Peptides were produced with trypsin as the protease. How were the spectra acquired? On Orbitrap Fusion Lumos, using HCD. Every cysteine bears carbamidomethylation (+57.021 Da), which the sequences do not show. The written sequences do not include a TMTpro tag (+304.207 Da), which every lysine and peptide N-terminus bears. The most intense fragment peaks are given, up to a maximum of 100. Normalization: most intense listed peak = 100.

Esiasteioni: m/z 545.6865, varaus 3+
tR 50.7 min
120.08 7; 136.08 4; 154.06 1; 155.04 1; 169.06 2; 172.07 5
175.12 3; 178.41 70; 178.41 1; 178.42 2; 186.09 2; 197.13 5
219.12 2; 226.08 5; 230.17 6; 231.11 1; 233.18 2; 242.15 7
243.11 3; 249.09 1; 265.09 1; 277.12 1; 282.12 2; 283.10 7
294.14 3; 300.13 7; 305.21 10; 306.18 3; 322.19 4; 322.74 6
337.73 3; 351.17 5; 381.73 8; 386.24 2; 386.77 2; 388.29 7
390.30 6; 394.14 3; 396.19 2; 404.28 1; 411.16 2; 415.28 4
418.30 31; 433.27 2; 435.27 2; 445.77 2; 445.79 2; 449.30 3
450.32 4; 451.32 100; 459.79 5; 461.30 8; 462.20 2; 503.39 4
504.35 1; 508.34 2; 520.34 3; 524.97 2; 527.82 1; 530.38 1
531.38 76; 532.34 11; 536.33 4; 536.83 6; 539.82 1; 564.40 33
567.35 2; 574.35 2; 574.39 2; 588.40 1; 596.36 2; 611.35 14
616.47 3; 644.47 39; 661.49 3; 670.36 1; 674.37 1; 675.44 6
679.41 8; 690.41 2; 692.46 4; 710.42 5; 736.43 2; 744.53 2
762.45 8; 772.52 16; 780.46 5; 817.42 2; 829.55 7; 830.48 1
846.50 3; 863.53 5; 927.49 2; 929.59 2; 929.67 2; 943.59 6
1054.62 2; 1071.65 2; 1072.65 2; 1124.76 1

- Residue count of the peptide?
  The peptide is 9 residues long.

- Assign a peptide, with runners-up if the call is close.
  LILQGNQIK, 99%

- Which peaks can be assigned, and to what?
  172.07: int GN
186.09: int QG
242.15: int LQ
243.11: int NQ
300.13: int QGN
305.21: cleaved tag
390.30: a1
418.30: b1
451.32: y1
503.39: a2
531.38: b2
564.40: y2
616.47: a3
644.47: b3
675.44: y3-NH3
692.46: y3
744.53: a4
772.52: b4
829.55: b5
846.50: y5-NH3
863.53: y5
943.59: b6
1054.62: b7-NH3
1071.65: b7
1072.65: b7 isotope

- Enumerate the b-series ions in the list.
  b1, b2, b3, b4, b5, b6 and b7.

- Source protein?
  Leucine-rich repeats and immunoglobulin-like domains protein 2 (LRIG2, O94898), residues 391 to 399.

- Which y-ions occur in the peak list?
  y1, y2, y3 and y5.